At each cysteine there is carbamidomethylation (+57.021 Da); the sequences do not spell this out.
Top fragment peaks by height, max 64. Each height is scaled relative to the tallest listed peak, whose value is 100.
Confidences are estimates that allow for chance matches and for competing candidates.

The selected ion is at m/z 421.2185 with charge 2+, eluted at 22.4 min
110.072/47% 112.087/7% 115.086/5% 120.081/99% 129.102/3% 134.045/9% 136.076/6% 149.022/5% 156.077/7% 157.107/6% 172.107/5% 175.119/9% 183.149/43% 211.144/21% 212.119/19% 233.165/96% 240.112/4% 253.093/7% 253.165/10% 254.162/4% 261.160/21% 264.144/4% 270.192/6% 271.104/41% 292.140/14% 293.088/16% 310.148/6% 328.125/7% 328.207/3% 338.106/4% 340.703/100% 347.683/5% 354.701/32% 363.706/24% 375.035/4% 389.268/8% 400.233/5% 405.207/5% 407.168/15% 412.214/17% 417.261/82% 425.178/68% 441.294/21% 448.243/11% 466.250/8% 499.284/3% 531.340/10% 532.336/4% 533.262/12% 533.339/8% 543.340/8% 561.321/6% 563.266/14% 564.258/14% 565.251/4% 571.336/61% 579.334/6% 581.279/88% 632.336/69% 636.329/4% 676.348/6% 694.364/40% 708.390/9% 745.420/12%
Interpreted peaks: 134.045 is y1, 271.104 is y2, 328.125 is y3, 425.178 is y4, 581.279 is y5, 694.364 is y6, 347.683 is y6²⁺, 261.160 is b2, 417.261 is b3, 571.336 is b5, 708.390 is b6, 354.701 is b6²⁺, 253.093 is y2-H2O, 407.168 is y4-H2O, 563.266 is y5-H2O, 564.258 is y5-NH3, 676.348 is y6-H2O, 400.233 is b3-NH3, 233.165 is a2, 389.268 is a3, 543.340 is a5, 412.214 is precursor-H2O²⁺, 254.162 is int. RP, 270.192 is int. LR, 292.140 is int. PGH, 448.243 is int. RPGH, 110.072 is H immonium, 112.087 is R-NH3 immonium, 120.081 is F immonium
Sequences that fit:
- FLRPGHD - near certain
PTMs: none | Elemental formula: C38H56N12O10 | Monoisotopic mass: 840.4242 Da | Precursor mass error: -2.1 ppm | Intensity explained: 64% | Cleavages seen: 6 of 6 | Source protein: LLGL scribble cell polarity complex component 2 (LLGL2, Q6P1M3) | Precursor neutral mass: 840.422 Da | Residues whose order the peaks leave open: none

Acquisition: Sample: Homo sapiens. The technique used to fragment the peptides was HCD.